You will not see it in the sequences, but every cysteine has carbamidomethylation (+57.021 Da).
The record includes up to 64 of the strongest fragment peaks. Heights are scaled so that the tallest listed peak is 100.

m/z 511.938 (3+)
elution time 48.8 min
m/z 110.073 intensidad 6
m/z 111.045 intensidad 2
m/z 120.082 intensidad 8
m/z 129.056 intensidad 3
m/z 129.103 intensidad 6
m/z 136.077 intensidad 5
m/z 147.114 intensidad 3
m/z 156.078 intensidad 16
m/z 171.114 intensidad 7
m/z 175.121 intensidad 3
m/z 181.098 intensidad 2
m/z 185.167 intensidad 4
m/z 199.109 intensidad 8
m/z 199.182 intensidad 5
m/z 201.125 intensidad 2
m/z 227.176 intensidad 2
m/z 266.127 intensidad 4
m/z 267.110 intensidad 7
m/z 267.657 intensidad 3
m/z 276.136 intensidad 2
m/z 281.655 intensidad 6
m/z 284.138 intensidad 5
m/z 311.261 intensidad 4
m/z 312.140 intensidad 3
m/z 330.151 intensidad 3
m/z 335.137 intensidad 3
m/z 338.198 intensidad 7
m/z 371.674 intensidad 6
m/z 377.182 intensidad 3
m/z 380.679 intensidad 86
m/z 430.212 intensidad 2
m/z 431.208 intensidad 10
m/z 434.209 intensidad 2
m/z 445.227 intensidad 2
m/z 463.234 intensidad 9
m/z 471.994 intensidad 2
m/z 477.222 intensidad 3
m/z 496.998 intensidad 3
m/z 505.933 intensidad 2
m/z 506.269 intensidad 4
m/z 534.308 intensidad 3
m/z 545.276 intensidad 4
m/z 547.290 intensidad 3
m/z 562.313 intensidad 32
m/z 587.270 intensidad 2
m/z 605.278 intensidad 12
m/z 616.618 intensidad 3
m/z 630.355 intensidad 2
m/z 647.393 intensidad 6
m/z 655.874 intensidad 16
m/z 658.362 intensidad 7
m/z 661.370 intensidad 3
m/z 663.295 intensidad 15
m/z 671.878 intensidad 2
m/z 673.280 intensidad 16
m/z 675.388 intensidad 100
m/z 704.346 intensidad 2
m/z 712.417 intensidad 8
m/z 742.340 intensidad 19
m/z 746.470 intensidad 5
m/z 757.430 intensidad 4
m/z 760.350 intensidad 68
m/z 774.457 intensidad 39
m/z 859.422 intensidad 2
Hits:
#1 KGNYVLVPTMFQH 0.99
Formula: C71H108N18O18S
Calculated monoisotopic mass: 1532.7810 Da
Taxon: Homo sapiens
Residues the ladder does not order: K1-Y4, T9-M10
Ions assigned: 156.08 (y1), 284.14 (y2), 431.21 (y3), 663.30 (y5), 760.35 (y6), 380.68 (y6++), 859.42 (y7), 430.21 (y7++), 463.23 (b4), 281.66 (b5++), 675.39 (b6), 338.20 (b6++), 774.46 (b7), 266.13 (y2-H2O), 267.11 (y2-NH3), 742.34 (y6-H2O), 371.67 (y6-H2O++), 445.23 (b4-H2O), 545.28 (b5-NH3), 658.36 (b6-NH3), 757.43 (b7-NH3), 647.39 (a6), 505.93 (p-H2O+++), 171.11 (int PT-CO), 181.10 (int PT-H2O), 199.11 (int PT), 276.14 (int FQ), 312.14 (int PTM-H2O), 330.15 (int PTM), 335.14 (int GNY), 377.18 (int NYV), 434.21 (int GNYV), 477.22 (int PTMF), 605.28 (int PTMFQ), 110.07 (Imm-H), 120.08 (Imm-F), 136.08 (Imm-Y), 506.27 (p-H2O+++ M+1)

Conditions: This one is from Homo sapiens. Method used for fragmentation: HCD.